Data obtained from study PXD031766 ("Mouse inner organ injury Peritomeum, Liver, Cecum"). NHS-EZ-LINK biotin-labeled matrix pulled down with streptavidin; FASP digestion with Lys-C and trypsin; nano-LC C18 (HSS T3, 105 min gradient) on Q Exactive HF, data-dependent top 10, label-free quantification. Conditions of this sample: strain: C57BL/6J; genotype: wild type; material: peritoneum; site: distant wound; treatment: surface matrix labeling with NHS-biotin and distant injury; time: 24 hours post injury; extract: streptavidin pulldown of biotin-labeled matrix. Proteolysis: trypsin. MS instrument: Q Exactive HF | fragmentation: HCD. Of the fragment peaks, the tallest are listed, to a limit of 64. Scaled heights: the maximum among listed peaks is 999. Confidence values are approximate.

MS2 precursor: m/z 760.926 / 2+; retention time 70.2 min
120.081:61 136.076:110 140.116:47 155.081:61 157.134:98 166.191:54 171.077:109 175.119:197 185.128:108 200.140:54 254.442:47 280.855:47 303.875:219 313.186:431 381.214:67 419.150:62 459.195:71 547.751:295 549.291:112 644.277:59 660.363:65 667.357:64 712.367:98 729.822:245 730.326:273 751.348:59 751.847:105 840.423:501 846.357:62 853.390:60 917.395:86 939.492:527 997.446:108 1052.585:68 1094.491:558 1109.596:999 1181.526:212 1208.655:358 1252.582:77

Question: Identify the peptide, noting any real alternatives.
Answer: LAQVGLVQYSSSIR
Conf.: 99%
Competing matches: none

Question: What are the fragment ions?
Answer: 136.076 imm(Y) | 157.134 a2 | 175.119 y1 | 185.128 b2 | 313.186 b3 | 549.291 y5 | 660.363 y12-NH3²⁺ | 712.367 y6 | 840.423 y7 | 939.492 y8 | 1052.585 y9 | 1109.596 y10 | 1208.655 y11

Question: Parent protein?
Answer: Matrilin-1 (Matn1, P51942), residues 315 to 328.

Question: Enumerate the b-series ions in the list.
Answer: b2 and b3.